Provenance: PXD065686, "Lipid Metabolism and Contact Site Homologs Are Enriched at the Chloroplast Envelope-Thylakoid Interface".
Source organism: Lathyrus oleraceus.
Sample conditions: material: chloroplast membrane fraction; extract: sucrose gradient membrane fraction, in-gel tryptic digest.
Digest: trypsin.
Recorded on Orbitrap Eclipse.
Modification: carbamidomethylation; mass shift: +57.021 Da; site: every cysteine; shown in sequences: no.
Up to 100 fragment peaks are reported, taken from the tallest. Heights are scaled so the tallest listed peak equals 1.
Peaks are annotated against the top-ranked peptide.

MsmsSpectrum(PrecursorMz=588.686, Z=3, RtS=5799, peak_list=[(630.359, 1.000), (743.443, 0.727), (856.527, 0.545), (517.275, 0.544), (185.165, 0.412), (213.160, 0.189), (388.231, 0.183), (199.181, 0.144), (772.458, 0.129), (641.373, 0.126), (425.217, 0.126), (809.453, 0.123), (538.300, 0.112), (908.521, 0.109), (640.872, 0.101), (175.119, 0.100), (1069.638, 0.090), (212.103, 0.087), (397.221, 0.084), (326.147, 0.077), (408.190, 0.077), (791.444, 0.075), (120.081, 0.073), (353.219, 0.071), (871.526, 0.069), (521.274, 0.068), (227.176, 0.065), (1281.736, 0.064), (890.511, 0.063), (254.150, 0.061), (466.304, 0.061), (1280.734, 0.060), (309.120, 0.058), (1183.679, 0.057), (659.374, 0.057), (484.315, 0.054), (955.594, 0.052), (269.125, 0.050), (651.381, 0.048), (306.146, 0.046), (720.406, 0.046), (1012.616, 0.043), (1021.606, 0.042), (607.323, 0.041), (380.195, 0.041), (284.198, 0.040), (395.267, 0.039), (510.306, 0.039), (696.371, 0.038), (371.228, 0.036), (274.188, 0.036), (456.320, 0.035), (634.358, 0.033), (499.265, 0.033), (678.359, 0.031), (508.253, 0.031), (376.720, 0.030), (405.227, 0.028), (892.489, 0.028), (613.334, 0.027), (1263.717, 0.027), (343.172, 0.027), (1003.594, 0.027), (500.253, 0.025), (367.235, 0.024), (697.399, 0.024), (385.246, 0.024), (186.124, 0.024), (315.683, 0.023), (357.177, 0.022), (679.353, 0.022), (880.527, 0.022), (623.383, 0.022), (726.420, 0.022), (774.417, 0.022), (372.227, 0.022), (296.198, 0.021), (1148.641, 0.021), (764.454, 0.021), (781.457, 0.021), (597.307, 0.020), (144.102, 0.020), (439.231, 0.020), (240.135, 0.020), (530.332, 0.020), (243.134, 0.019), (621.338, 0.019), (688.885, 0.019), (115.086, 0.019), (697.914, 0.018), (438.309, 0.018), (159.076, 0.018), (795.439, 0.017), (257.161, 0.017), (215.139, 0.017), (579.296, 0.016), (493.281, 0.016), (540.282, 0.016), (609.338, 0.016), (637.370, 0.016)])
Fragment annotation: 159.076: int AS, 175.119: y1, 185.165: a2, 199.181: int LL-CO, 212.103: int PN, 213.160: b2, 215.139: int LE-CO, 227.176: int LL, 243.134: int LE, 257.161: y2-NH3, 269.125: int PNG, 274.188: y2, 284.198: b3, 315.683: y5++, 326.147: int PNGG, 353.219: b4-H2O, 357.177: int LEN, 371.228: b4, 372.227: y6++, 388.231: y3, 425.217: int PNGGV, 456.320: a5, 466.304: b5-H2O, 484.315: b5, 499.265: y4-H2O, 500.253: y4-NH3, 517.275: y4, 538.300: int PNGGVL, 613.334: y5-NH3, 630.359: y5, 640.872: y12++, 641.373: y12++ isotope, 726.420: y6-NH3, 743.443: y6, 781.457: a9, 791.444: b9-H2O, 809.453: b9, 856.527: y7, 880.527: a10, 890.511: b10-H2O, 908.521: b10, 955.594: y8, 1003.594: b11-H2O, 1012.616: y9, 1021.606: b11, 1069.638: y10, 1183.679: y11, 1263.717: y12-NH3, 1280.734: y12, 1281.736: y12 isotope
Best candidate: LVASLPNGGVLLLENVR
Probability: 99%
Modified residues: none
Formula: C79H138N22O23
Monoisotopic mass: 1763.0305 Da
Intensity explained: 78%
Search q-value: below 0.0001
Precursor neutral mass: 1763.036 Da
Residues the ladder does not order: L1-V2